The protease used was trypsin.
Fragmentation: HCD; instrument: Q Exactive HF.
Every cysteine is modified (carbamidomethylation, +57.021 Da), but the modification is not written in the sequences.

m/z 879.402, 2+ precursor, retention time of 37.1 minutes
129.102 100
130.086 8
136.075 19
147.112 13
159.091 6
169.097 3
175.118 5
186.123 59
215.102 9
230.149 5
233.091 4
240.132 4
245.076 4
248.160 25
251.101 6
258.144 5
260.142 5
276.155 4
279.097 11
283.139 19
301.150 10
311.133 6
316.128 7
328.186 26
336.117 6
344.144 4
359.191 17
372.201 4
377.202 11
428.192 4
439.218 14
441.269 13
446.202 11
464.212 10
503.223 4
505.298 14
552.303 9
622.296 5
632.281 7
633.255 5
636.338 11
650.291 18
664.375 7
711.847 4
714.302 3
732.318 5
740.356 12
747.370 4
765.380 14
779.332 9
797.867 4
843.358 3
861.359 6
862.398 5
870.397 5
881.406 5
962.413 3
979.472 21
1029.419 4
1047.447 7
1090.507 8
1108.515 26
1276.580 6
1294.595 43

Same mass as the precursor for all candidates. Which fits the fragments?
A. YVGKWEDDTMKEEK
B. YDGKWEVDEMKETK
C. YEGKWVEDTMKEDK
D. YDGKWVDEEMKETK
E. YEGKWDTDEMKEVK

Option B. Count the b and y ions that match: 4 for A, 17 for B, 3 for C, 15 for D and 4 for E.

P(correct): 99%
Fragment assignments: 129.102 = y1-H2O | 130.086 = y1-NH3 | 136.075 = Y immonium | 147.112 = y1 | 159.091 = W immonium | 186.123 = int GK | 215.102 = int VD | 230.149 = y2-H2O | 240.132 = int KE-H2O | 245.076 = int DE | 248.160 = y2 | 251.101 = a2 | 258.144 = int KE | 260.142 = int MK | 279.097 = b2 | 301.150 = int DGK | 316.128 = int WE | 336.117 = b3 | 344.144 = int EVD | 359.191 = y3-H2O | 372.201 = int GKW | 377.202 = y3 | 446.202 = b4-H2O | 464.212 = b4 | 505.298 = y4 | 622.296 = a5 | 632.281 = b5-H2O | 636.338 = y5 | 650.291 = b5 | 711.847 = y11(2+) | 740.356 = y12(2+) | 747.370 = y6-H2O | 765.380 = y6 | 779.332 = b6 | 797.867 = y13(2+) | 862.398 = y7-H2O | 870.397 = precursor-H2O(2+) | 979.472 = y8 | 1090.507 = y9-H2O | 1108.515 = y9 | 1276.580 = y10-H2O | 1294.595 = y10